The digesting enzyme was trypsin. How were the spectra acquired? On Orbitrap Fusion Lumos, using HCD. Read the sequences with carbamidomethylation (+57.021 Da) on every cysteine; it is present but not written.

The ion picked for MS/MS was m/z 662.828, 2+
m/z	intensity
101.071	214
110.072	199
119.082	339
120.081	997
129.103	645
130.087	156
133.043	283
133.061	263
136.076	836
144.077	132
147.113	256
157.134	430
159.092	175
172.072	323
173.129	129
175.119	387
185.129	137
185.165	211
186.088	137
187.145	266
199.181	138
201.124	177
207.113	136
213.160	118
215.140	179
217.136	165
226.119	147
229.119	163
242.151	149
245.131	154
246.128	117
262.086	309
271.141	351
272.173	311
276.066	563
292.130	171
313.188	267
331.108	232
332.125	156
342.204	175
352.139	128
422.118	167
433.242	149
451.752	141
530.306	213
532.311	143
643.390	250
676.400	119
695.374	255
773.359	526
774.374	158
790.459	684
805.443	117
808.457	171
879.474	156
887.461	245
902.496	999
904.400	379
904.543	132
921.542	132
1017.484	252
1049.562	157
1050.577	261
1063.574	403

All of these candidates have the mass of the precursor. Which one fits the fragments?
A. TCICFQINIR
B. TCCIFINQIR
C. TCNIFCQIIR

Pick B, TCCIFINQIR. How many b and y ions does each candidate match? 5 for A, 7 for B and 3 for C.

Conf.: secure
Fragment assignments: 175.119 = y1, 530.306 = y4, 643.390 = y5, 790.459 = y6, 1063.574 = y8, 262.086 = b2, 422.118 = b3, 101.071 = Q immonium, 120.081 = F immonium, 133.043 = C(cam) immonium